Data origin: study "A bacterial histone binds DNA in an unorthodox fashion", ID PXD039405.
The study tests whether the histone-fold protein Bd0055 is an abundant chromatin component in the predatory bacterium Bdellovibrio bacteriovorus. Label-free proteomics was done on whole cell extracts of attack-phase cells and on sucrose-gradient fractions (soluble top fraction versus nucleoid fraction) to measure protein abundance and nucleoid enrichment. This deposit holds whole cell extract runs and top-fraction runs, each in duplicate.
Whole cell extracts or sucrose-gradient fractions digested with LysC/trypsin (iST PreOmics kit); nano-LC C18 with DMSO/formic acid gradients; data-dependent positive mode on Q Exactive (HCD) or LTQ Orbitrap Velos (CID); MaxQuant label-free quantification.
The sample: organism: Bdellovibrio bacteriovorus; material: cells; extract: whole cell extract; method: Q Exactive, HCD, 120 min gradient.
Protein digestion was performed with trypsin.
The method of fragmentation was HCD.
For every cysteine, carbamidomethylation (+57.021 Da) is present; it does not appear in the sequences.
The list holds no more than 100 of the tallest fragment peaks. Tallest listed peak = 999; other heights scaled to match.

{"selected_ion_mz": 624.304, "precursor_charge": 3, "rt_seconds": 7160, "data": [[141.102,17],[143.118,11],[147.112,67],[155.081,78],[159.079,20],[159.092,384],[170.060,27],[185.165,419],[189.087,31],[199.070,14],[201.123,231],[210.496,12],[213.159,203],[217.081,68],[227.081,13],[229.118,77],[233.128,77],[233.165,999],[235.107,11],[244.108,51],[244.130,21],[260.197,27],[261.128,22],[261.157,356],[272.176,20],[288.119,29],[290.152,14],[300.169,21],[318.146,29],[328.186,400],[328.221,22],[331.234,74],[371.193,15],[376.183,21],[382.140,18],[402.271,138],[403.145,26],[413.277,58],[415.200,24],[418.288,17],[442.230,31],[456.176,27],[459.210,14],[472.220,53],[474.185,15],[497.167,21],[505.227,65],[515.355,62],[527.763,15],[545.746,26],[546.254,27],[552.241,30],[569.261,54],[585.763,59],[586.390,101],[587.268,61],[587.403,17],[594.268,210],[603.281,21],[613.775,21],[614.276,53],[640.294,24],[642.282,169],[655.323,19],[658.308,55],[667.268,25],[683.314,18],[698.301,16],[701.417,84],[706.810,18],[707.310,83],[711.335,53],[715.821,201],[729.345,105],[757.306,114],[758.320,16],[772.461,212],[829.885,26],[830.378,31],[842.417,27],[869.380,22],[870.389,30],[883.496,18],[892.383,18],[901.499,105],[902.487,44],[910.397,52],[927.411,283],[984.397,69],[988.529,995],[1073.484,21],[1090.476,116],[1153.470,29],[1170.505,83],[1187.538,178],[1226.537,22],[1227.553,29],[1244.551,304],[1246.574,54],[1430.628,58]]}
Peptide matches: {"VLDIWGPYGLDHEDNK": "99%"}
PTMs: none | Chemical formula: C85H123N21O27 | Matched intensity: 52% | Backbone bonds with an ion: 14 of 15 | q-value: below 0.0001 | Protein match: Electron transfer flavoprotein-ubiquinone oxidoreductase (B9G79_13825, A0A1Z3NAT1) | Protein's organism: Bdellovibrio bacteriovorus | Precursor neutral mass: 1869.890 Da
Ions assigned: 147.11 y1+; 155.08 int(GP); 159.09 immonium W; 185.17 a2+; 201.12 int(LD-CO); 213.16 b2+; 229.12 int(LD); 244.11 y4-H2O++; 244.13 y2-NH3+; 261.16 y2+; 272.18 int(IW-CO); 300.17 int(IW); 318.15 int(GPY); 328.19 b3+; 376.18 y3+; 472.22 int(DIWG); 505.23 y4+; 545.75 y9++; 546.25 int(PYGLD); 585.76 y10-NH3++; 594.27 y10++; 613.78 y11-H2O++; 614.28 y11-NH3++; 642.28 y5+; 683.31 int(PYGLDH); 706.81 y12-H2O++; 707.31 y12-NH3++; 715.82 y12++; 757.31 y6+; 829.89 y14++; 870.39 y7+; 910.40 y8-NH3+; 927.41 y8+; 1090.48 y9+; 1170.51 y10-NH3+; 1187.54 y10+; 1226.54 y11-H2O+; 1244.55 y11+; 1430.63 y12+
Likely co-fragmented peptide: FISEADALAALK, charge 2, m/z 624.85; its peaks: 260.20 y2+; 331.23 y3+; 402.27 y4+; 515.36 y5+; 586.39 y6+; 701.42 y7+; 901.50 y9+; 988.53 y10+